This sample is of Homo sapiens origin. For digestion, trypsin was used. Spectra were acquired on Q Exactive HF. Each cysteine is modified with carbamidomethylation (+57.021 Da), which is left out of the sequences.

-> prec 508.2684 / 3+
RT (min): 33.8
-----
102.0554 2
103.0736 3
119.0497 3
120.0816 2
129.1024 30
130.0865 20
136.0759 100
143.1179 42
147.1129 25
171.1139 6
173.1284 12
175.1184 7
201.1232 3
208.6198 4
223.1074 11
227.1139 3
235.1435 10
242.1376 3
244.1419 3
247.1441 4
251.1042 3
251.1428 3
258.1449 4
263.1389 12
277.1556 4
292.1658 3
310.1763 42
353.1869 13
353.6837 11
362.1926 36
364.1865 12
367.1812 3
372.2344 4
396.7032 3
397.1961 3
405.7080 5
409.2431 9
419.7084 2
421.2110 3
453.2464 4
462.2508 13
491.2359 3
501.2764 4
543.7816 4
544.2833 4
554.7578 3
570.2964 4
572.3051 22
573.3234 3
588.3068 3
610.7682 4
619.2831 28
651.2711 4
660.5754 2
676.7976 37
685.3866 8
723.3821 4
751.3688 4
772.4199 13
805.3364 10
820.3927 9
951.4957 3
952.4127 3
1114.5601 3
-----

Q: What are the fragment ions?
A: y(1) 147.1129; y(2) 310.1763; y(3) 409.2431; y(4) 572.3051; y(5) 685.3866; y(6) 772.4199; b(2) 244.1419; b(3) 372.2344; b(4) 501.2764; b(4)++ 251.1428; b(5) 588.3068; b(6) 751.3688; b(7)++ 419.7084; b(8) 951.4957; b(9) 1114.5601; y(1)-H2O 129.1024; y(1)-NH3 130.0865; y(2)-H2O 292.1658; b(2)-NH3 227.1139; b(4)-H2O++ 242.1376; b(5)-H2O 570.2964; b(6)-H2O++ 367.1812; b(7)-H2O 820.3927; int SI-CO 173.1284; int SI 201.1232; int SY-CO 223.1074; int YV-CO 235.1435; int SY 251.1042; int KE 258.1449; int YV 263.1389; int IY 277.1556; int YSI 364.1865; immonium E 102.0554; immonium Y 136.0759

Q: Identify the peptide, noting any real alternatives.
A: SRKESYSIYVYK
How sure: 0.99

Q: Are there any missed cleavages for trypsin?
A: 2 left uncut: after R2 and K3.

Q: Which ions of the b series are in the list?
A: b2, b3, b4, b5, b6, b7, b8 and b9.

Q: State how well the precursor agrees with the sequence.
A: From the calculated m/z, 508.2682, an error of +0.4 ppm follows.

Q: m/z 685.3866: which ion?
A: The m/z 685.3866 peak is y(5), meaning the last 5 residues (IYVYK), charge 1+.